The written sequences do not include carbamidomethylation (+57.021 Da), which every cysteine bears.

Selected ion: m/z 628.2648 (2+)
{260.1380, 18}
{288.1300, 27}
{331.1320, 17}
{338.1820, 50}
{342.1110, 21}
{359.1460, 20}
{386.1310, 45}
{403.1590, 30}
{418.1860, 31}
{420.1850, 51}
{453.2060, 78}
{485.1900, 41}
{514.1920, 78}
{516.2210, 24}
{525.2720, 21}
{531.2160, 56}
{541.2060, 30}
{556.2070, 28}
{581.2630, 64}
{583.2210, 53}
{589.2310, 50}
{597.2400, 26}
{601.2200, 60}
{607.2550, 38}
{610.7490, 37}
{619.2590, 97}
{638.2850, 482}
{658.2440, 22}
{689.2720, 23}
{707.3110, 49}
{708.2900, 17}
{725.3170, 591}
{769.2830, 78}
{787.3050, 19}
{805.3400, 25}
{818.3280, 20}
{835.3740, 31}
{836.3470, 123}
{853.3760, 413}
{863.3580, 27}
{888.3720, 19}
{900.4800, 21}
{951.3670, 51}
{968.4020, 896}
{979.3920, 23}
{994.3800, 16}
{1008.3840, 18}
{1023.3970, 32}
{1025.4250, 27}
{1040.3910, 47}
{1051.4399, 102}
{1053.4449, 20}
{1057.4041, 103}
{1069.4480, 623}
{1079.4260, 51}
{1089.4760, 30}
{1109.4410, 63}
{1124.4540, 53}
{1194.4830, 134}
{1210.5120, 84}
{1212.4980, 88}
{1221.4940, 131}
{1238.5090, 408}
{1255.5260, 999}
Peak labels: y2 +RY 338.1820, y3 +D 453.2060, y4 +Q 581.2630, y5 +G 638.2850, y6 +S 725.3170, y7 +Q 853.3760, y8 +D 968.4020, y9 +T 1069.4480, b2 +WT 288.1300, b3 +D 403.1590, b4 +Q 531.2160, y6-18 707.3110, y6-17 708.2900, y7-17 836.3470, y7-18^2 418.1860, y8-17 951.3670, y9-18 1051.4399, b4-17 514.1920, b5-17 601.2200, b6-17 658.2440, a2 260.1380, precursor-18^2 619.2590, precursor 1255.5260
Candidate peptides:
  WTDQSGQDRY	very strong, 99%
Modified residues: none; Chemical formula: C53H74N16O20; Monoisotopic mass: 1254.5265 Da; Precursor mass error: -9.1 ppm; Cleavages seen: 8 of 9; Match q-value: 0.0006; Specificity: one end was not made by the enzyme; Order not shown by the fragments: R9-Y10

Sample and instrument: Proteins were cut into peptides with trypsin. Mass spectrometer used: timsTOF Pro.